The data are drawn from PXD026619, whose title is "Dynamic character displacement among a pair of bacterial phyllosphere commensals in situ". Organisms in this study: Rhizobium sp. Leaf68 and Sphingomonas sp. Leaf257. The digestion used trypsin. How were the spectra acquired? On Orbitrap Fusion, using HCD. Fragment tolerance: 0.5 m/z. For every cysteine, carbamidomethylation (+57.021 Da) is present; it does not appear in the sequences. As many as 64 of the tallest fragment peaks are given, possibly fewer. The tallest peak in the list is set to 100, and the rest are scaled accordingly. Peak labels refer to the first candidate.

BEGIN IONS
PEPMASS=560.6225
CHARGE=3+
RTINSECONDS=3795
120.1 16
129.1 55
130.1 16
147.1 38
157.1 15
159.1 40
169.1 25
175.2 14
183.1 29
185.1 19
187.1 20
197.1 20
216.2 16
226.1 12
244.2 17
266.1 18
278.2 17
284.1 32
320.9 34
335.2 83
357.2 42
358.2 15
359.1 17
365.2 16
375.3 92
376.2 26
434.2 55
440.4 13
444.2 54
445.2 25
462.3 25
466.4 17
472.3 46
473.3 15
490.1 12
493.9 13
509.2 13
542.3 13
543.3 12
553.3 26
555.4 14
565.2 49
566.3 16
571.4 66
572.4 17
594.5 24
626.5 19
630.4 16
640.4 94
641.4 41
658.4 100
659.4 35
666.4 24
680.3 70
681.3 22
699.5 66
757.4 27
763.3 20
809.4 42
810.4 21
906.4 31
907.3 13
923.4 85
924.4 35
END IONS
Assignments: [(147.1, "y1"), (278.2, "y2"), (335.2, "y3"), (434.2, "y4"), (565.2, "y5"), (680.3, "y6"), (809.4, "y7"), (923.4, "y8"), (462.3, "y8++"), (555.4, "y10++"), (375.3, "b3"), (472.3, "b4"), (571.4, "b5"), (658.4, "b6"), (129.1, "y1-H2O"), (357.2, "b3-H2O"), (553.3, "b5-H2O"), (640.4, "b6-H2O"), (630.4, "a6"), (120.1, "F immonium"), (376.2, "b3 M+1"), (473.3, "b4 M+1"), (566.3, "y5 M+1"), (572.4, "b5 M+1"), (641.4, "b6-H2O M+1"), (659.4, "b6 M+1"), (681.3, "y6 M+1"), (810.4, "y7 M+1"), (924.4, "y8 M+1")]
Matches:
1) KFVPVSVNEDMVGMK	very strong, 99%
PTMs: none | Explained intensity: 62% | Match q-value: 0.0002 | Order not shown by the fragments: K1-V3